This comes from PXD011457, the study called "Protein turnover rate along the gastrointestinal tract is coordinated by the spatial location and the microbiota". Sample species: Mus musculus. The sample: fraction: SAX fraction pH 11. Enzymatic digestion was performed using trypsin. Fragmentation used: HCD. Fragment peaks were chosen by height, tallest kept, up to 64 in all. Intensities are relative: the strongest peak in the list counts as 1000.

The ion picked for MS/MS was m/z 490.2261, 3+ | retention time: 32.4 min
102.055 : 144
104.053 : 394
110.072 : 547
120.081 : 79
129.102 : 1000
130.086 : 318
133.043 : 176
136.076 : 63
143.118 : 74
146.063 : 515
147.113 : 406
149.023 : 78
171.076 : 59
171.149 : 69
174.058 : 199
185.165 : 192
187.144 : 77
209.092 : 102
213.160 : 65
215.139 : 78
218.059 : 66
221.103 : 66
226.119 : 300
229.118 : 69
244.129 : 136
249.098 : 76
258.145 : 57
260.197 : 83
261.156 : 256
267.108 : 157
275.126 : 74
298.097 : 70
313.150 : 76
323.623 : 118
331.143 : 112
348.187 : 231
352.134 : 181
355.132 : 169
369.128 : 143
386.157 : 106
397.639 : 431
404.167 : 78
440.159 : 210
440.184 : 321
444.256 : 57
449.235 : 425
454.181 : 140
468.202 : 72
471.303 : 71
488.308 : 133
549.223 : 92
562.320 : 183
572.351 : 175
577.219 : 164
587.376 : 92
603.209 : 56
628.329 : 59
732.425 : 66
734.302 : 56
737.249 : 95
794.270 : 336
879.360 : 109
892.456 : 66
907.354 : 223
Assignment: [+42.0106]-MEHHC[+57.0215]GLITSNK
Match confidence: 99%
Modified residues: acetylation on the N-terminus and carbamidomethylation on C5
Formula: C60H97N19O20S2
Calculated mass: 1467.6599 Da
Mass error: -2.3 ppm
Explained intensity: 73%
Backbone bonds with an ion: 10 of 11
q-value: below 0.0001
Source protein: von Willebrand factor A domain-containing protein 5A (Vwa5a, Q99KC8)
Location: 1-12
Measured neutral mass: 1467.656 Da
Peaks accounted for: immonium E (102.055) | immonium M (104.053) | immonium H (110.072) | y1-H2O (129.102) | y1-NH3 (130.086) | immonium C(cam) (133.043) | a1 (146.063) | y1 (147.113) | b1 (174.058) | int IT-CO (187.144) | int IT (215.139) | int C[+57.0215]G (218.059) | y2-NH3 (244.129) | int EH-H2O (249.098) | y2 (261.156) | int EH (267.108) | int HH (275.126) | int HC[+57.0215] (298.097) | int C[+57.0215]GL (331.143) | y3 (348.187) | b5++ (369.128) | int EHH-H2O (386.157) | b6++ (397.639) | int EHH (404.167) | b3 (440.159) | y4 (449.235) | b7++ (454.181) | int HC[+57.0215]GL (468.202) | a4 (549.223) | y5 (562.320) | b4 (577.219) | y7 (732.425) | b5 (737.249) | b6 (794.270) | a7 (879.360) | y8 (892.456) | b7 (907.354)